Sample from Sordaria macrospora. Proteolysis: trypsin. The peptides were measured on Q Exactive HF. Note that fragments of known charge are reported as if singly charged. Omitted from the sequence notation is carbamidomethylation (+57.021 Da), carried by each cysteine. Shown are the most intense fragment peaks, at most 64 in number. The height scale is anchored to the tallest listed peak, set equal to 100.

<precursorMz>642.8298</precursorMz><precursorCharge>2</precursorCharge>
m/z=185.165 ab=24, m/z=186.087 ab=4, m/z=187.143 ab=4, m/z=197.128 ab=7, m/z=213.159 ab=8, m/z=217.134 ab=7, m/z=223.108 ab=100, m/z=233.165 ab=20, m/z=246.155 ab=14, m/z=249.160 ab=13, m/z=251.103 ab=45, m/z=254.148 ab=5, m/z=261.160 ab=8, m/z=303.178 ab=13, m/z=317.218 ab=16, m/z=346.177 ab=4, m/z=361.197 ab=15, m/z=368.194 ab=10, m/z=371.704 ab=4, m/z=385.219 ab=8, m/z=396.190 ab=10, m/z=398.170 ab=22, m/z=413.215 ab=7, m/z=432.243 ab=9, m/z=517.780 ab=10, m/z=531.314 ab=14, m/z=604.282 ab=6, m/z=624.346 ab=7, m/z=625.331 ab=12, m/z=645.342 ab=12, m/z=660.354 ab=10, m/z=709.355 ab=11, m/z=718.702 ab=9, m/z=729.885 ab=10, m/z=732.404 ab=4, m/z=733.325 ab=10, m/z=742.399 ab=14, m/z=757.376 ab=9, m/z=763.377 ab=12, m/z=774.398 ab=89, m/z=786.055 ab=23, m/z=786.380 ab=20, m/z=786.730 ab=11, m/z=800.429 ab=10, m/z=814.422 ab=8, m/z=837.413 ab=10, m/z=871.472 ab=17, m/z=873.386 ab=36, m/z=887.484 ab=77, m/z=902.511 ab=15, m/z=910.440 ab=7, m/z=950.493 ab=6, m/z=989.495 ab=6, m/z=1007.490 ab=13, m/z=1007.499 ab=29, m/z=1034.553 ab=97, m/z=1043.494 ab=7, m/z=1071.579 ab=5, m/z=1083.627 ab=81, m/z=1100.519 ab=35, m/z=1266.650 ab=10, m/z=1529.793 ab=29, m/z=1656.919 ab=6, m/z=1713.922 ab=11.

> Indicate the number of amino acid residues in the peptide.
Peptide length = 11 residues.

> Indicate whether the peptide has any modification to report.
No.

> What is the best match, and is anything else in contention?
SYFLNEVDGLK, secure

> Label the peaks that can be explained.
317.218 y3 | 432.243 y4 | 531.314 y5 | 660.354 y6 | 774.398 y7 | 887.484 y8 | 1034.553 y9 | 517.780 y9++ | 251.103 b2 | 398.170 b3 | 757.376 y7-NH3 | 223.108 a2 | 233.165 internal FL-CO | 261.160 internal FL

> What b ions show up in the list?
b2 and b3.

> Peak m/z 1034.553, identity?
Peak m/z 1034.553 -> y9: the last 9 residues (FLNEVDGLK), charge 1+.

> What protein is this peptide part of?
ATPase AAA-type core domain-containing protein (SMACR_07897, A0A8S8ZKF0), residues 317 to 327.

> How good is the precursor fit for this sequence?
Using the theoretical m/z of 642.8272, one obtains an error of +4.1 ppm.